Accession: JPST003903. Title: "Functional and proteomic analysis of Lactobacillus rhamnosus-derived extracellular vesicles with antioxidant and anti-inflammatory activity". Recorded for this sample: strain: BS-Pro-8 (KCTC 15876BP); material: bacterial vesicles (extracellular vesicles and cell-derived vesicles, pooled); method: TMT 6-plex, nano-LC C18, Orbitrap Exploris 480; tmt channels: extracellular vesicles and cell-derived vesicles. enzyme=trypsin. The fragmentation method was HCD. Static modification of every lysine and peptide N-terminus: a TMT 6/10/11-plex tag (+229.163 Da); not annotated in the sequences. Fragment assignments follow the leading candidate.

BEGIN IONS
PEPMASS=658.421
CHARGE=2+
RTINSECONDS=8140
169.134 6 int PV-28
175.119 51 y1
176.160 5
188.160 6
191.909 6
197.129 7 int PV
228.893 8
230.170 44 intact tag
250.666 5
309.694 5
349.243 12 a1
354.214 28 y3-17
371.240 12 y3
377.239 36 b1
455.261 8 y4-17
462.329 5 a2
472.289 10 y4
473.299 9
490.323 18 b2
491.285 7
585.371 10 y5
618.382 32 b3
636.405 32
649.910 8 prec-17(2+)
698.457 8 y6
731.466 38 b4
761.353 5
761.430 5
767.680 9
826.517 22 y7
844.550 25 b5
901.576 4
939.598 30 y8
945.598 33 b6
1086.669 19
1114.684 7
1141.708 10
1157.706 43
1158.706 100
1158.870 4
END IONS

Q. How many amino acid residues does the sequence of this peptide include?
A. Residues: 9.

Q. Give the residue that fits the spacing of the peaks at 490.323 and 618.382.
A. Observed difference: 128.059. Matching residue: glutamine (Q). Residue mass: 128.059.

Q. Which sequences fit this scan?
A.
* FIQLITPVR | 0.99

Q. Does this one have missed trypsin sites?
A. None present.

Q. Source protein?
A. Beta sliding clamp (BWR10_00010, A0AAX0K6I9), residues 369 to 377 (other genes whose proteins hold it: 2).